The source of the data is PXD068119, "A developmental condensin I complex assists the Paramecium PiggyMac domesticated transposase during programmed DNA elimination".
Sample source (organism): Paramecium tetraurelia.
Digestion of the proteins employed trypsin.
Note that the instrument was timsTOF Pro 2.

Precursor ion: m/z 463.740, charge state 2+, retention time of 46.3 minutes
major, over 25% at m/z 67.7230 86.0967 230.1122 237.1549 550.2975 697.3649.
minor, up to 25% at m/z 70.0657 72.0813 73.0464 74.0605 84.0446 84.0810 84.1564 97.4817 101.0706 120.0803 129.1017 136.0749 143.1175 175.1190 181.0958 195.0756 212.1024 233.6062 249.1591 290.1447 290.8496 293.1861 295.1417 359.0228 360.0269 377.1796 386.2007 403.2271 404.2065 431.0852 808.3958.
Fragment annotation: a1 at 74.06; immonium Q-NH3 at 84.04; immonium L/I at 86.10; immonium Q at 101.07; immonium F at 120.08; y1 at 175.12; b2-H2O at 212.10; b2 at 230.11; y2 at 290.14; int(FF) at 295.14; b3 at 377.18; y3-NH3 at 386.20; y3 at 403.23; y6-H2O++ at 404.21; y4 at 550.30; y5 at 697.36; y6-NH3 at 808.40
First choice: TQFFLDR, confident
Mods: none
Elemental formula: C43H63N11O12
Calculated monoisotopic mass: 925.4658 Da
Share of listed intensity explained: 68%
Bond coverage: 5 of 6
Species: Paramecium tetraurelia
Precursor neutral mass: 925.465 Da
Order not fixed by the main ion series: T1-Q2